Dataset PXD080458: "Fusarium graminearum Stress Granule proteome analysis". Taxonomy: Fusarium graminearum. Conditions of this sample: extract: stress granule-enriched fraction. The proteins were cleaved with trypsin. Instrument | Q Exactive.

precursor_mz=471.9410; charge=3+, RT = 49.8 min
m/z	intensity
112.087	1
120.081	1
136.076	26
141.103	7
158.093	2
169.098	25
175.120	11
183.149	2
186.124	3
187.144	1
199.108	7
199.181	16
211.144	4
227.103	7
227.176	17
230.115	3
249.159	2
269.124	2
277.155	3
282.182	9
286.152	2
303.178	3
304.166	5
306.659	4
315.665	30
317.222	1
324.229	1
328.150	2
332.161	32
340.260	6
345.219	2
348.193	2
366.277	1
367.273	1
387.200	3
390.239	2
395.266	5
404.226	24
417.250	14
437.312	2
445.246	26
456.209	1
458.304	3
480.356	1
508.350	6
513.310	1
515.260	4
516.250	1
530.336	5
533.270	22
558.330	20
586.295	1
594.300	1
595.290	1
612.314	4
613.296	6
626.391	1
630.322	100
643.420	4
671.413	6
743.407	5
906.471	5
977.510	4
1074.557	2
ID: IILPAYLPETQR - secure, 99%
PTMs: none | Formula: C66H108N16O18 | Calculated mass: 1412.8028 Da | Error: -1.1 ppm | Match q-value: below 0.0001 | Protein match: Uncharacterized protein (FUG_LOCUS122077, A0A4U9F712) | Residues: 61-72 | Taxon: Gibberella zeae
Assigned peaks: 112.09 (imm(R-NH3)), 136.08 (imm(Y)), 141.10 (int. PA-CO), 158.09 (y1-NH3+), 169.10 (int. PA), 175.12 (y1+), 183.15 (int. LP-CO), 199.11 (int. PE-CO), 199.18 (a2+), 211.14 (int. LP), 227.10 (int. PE), 227.18 (b2+), 230.12 (int. TQ), 249.16 (int. YL-CO), 277.16 (int. YL), 282.18 (int. LPA), 286.15 (y2-NH3+), 303.18 (y2+), 306.66 (y5-H2O++), 315.67 (y5++), 324.23 (int. ILP), 328.15 (int. PET), 332.16 (int. PAY), 340.26 (b3+), 348.19 (int. AYL), 387.20 (y3-NH3+), 395.27 (int. ILPA), 404.23 (y3+), 437.31 (b4+), 445.25 (int. LPAY), 456.21 (int. PETQ), 480.36 (a5+), 508.35 (b5+), 515.26 (y4-H2O+), 533.27 (y4+), 612.31 (y5-H2O+), 613.30 (y5-NH3+), 630.32 (y5+), 643.42 (a6+), 671.41 (b6+), 743.41 (y6+), 906.47 (y7+), 977.51 (y8+), 1074.56 (y9+)